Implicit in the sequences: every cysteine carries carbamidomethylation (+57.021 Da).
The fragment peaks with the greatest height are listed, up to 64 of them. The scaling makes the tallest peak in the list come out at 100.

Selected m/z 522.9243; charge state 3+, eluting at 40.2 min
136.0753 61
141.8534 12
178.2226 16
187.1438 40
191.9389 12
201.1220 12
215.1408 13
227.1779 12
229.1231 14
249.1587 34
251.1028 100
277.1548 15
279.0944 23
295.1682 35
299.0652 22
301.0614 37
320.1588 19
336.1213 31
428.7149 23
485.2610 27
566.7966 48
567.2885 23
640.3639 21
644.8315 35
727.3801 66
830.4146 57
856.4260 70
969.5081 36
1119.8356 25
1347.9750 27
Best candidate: DYGVYLESSGHALR
Chance of being right: 99%
Lower-ranked matches: n/a
Chemical formula: C69H103N19O23 | Calculated monoisotopic mass: 1565.7474 Da | Precursor error: +2.3 ppm | Backbone bonds with an ion: 7 of 13 | Organism: Drosophila melanogaster | Observed mass: 1565.751 Da
Annotation:
a2 251.1028
y8 856.4260
y7 727.3801
immonium Y 136.0753
y10 2+ 566.7966
y9 969.5081
y12 2+ 644.8315
internal YL-CO 249.1587
b3 336.1213
y9 2+ 485.2610
b2 279.0944
y8 2+ 428.7149
y6 640.3639
internal YGV 320.1588
internal YL 277.1548

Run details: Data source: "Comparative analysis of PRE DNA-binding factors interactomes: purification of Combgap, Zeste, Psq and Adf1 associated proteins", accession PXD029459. The analysed material came from Drosophila melanogaster. Sample details: strain: S2 cells; material: nuclear extract; extract: immunoprecipitation eluate. Digestion was done with trypsin. Spectra were acquired on Orbitrap Fusion Lumos.